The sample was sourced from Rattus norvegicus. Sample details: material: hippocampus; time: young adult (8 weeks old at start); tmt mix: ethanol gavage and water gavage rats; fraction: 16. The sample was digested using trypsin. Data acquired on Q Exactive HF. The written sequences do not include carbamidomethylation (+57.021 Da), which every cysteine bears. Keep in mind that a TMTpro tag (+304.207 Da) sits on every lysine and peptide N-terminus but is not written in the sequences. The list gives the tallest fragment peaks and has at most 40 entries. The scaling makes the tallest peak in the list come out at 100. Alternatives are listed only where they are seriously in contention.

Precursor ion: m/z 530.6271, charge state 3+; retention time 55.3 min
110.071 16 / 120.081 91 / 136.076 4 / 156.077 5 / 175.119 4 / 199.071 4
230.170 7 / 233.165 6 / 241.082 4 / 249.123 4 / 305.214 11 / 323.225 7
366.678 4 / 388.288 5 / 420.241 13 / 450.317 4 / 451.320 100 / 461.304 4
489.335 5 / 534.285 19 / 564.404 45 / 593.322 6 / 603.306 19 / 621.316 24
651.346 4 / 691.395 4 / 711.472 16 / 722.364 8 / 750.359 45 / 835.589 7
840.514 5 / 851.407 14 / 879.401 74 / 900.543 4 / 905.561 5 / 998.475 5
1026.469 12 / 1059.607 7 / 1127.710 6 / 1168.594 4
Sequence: DNSEEFLK, 99%
Elemental formula: C58[13C]14H114N12[15N]4O23; Calculated monoisotopic mass: 1588.8594 Da; Explained intensity: 80%; Cleavages seen: 7 of 7; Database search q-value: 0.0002; Protein: Ataxin 2 (Atxn2, A0A8I5ZRB2); Position in protein: 530-537; Protein's organism: Rattus norvegicus; Observed mass: 1588.859 Da; Order not fixed by the main ion series: none
Assignments: y1 (451.32) | F immonium (120.08) | b5 (879.40) | y2 (564.40) | b4 (750.36) | b3 (621.32) | b3-H2O (603.31) | b2 (534.29) | y3 (711.47) | a5 (851.41) | b1 (420.24) | b6 (1026.47) | whole tag (305.21) | a4 (722.36) | a3 (593.32) | a6 (998.48) | y4 (840.51)